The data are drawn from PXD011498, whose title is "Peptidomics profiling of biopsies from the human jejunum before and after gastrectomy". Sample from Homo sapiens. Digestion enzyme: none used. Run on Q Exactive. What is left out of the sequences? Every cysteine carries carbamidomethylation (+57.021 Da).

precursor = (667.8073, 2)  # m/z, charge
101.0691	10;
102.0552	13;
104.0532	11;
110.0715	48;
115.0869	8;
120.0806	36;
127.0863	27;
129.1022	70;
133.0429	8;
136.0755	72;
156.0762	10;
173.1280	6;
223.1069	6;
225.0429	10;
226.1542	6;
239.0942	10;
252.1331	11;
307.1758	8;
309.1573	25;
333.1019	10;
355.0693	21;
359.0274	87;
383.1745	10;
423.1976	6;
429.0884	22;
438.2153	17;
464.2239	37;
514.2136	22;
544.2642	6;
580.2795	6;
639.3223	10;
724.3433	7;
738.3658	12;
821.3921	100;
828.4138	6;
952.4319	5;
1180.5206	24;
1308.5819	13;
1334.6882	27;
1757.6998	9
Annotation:
- imm. M, 104.0532
- imm. H, 110.0715
- a2, 127.0863
- imm. Y, 136.0755
- y1, 156.0762
- b3, 252.1331
- int. PGPG, 309.1573
- b4, 383.1745
- y5, 464.2239
- b5, 514.2136
- y7, 724.3433
- y8, 821.3921
- y9, 952.4319
- y11, 1180.5206
Match: GPPMMPPYPGPGH
Assignment confidence: secure
Mods: none
Molecular formula: C61H87N15O15S2
Mass error: +4.0 ppm
Share of listed intensity explained: 48%
Bond coverage: 7 of 12
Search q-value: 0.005
Stretches of unproven order: G1-P2, P7-Y8, P9-G12